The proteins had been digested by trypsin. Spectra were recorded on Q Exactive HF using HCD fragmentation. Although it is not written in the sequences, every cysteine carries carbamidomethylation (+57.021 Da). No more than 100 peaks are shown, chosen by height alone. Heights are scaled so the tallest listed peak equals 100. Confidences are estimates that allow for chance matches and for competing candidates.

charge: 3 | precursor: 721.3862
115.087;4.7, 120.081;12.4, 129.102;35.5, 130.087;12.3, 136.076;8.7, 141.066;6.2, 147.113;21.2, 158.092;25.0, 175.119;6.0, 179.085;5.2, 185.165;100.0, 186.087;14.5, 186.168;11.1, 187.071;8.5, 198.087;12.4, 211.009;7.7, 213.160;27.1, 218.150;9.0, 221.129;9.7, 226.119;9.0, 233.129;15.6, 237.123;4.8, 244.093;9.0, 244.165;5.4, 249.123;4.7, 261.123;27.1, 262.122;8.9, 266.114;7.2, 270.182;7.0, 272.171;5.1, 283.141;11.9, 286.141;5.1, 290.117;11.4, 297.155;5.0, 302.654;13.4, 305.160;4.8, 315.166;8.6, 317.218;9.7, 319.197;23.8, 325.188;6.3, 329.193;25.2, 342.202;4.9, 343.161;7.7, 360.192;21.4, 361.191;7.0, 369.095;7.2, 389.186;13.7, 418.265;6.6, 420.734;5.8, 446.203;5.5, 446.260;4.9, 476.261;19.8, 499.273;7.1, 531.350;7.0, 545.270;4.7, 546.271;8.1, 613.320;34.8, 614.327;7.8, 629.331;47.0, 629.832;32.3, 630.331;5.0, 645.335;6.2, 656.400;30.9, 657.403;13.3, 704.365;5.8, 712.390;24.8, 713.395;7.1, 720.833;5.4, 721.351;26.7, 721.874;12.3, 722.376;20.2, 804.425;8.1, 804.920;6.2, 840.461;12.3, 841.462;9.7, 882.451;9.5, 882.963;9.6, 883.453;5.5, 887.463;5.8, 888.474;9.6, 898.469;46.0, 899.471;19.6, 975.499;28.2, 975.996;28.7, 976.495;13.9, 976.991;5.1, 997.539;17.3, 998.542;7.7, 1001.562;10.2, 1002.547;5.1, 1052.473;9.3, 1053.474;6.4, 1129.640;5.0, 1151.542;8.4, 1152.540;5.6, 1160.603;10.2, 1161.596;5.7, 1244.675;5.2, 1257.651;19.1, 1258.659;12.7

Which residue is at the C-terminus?
Lysine, written K.

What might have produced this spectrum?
{"VIGEGVEAYDKLQNDLVTAK": "99%"}

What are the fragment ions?
129.10: y1-H2O
130.09: y1-NH3
136.08: Y immonium
147.11: y1
185.17: a2
186.17: a2 M+1
213.16: b2
218.15: y2
244.09: internal GEG
270.18: b3
286.14: internal EGV
319.20: y3
343.16: internal NDL
418.27: y4
531.35: y5
629.33: b12-NH3²⁺
629.83: b12-NH3²⁺ M+1
630.33: b12-NH3²⁺ M+2
704.37: y12²⁺
804.43: y14²⁺
804.92: y14²⁺ M+1
882.45: y16²⁺
888.47: y8
975.50: y18²⁺
976.00: y18²⁺ M+1
976.50: y18²⁺ M+2
976.99: y18²⁺ M+3
1001.56: y9
1129.64: y10
1244.68: y11
1257.65: b12-NH3
1258.66: b12-NH3 M+1
Looks chimeric with: NAPYVWVHFPGR/2 at m/z 721.87, with y1 175.12, b2 186.09, b3 283.14, y3 329.19, b4 446.20, y4 476.26, b5 545.27, y5 613.32, y6 712.39, y7 898.47, y8 997.54, y9 1160.60